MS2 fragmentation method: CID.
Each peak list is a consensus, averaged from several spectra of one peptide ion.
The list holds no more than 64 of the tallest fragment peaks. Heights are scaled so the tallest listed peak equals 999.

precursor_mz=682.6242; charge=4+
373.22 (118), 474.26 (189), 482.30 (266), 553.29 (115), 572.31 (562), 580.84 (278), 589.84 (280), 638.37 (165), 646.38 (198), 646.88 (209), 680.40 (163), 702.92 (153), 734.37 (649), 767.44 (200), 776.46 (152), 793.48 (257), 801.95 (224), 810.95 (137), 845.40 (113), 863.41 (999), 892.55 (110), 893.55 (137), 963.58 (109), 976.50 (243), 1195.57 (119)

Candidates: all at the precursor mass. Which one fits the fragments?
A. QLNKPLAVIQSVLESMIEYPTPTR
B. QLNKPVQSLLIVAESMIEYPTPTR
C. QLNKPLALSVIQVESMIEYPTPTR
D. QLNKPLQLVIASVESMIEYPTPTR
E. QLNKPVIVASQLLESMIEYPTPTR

Answer: E

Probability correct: 99%
Ions assigned: 373.22 -> y3 | 474.26 -> y4 | 482.30 -> b9^2 | 553.29 -> y5-H2O | 580.84 -> b11-H2O^2 | 589.84 -> b11^2 | 646.38 -> b12^2 | 646.88 -> b12^2 iso1 | 680.40 -> b6 | 702.92 -> b13^2 | 734.37 -> y6 | 767.44 -> b14^2 | 776.46 -> b7-NH3 | 793.48 -> b7 | 801.95 -> b15-H2O^2 | 810.95 -> b15^2 | 845.40 -> y7-H2O | 863.41 -> y7 | 892.55 -> b8 | 963.58 -> b9 | 976.50 -> y8